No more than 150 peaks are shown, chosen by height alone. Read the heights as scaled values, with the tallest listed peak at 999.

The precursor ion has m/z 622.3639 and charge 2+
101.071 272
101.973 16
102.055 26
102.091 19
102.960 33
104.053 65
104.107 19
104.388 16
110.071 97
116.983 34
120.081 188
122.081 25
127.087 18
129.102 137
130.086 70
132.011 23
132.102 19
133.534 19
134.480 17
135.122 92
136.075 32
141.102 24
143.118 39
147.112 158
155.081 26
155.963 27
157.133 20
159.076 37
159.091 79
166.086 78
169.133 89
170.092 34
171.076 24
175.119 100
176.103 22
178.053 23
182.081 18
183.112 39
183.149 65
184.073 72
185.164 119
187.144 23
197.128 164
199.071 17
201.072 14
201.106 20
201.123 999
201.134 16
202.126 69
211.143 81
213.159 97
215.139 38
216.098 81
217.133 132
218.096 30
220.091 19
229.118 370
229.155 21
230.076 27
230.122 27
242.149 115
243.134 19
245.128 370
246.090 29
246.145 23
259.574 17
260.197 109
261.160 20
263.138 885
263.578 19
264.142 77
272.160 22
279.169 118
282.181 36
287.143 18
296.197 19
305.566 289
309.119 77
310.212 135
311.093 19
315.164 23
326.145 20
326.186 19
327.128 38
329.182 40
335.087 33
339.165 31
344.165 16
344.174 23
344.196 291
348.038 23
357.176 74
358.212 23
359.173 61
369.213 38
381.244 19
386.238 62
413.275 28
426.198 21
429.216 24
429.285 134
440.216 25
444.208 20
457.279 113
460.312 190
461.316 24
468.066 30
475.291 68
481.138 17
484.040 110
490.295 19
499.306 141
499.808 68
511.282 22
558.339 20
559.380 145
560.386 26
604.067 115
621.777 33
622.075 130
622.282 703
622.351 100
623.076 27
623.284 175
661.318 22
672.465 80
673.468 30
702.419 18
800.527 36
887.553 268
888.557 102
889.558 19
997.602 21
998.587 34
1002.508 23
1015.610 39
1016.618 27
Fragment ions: y1 +K at 147.11 | y2 +L at 260.20 | y4 +SL at 460.31 | y5 +V at 559.38 | y6 +I at 672.47 | y7 +Q at 800.53 | y8 +S at 887.55 | y9 +Q at 1015.61 | b2 +DL at 229.12 | b3 +Q at 357.18 | b4 +S at 444.21 | y1-H2O at 129.10 | y1-NH3 at 130.09 | y9-H2O at 997.60 | y9-NH3 at 998.59 | y9-H2O^2+ at 499.31 | b3-H2O at 339.17 | b4-H2O at 426.20 | a2 at 201.12 | a3 at 329.18 | int. IVSL at 413.28 | imm(Q) at 101.07 | a2 13C at 202.13 | b2 13C at 230.12 | y4 13C at 461.32 | y9-H2O^2+ 13C at 499.81 | y5 13C at 560.39 | y6 13C at 673.47 | y8 13C at 888.56 | y8 13C2 at 889.56 | y9 13C at 1016.62
Ranking:
* DLQSQIVSLLK (prob. 0.99)
Modified residues: none | Molecular formula: C55H98N14O18 | Calculated monoisotopic mass: 1242.7184 Da | Explained intensity: 33% | Backbone bonds with an ion: 8 of 10 | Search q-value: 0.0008 | Protein match: Collagen alpha-3(VI) chain (Col6a3, E9PWQ3) | Organism: Mus musculus | Measured neutral mass: 1242.713 Da

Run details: The sample analysed here came from Mus musculus. Experimental condition: treatment: pulsed SILAC heavy lysine diet. The digesting enzyme was trypsin. Ions fragmented via HCD.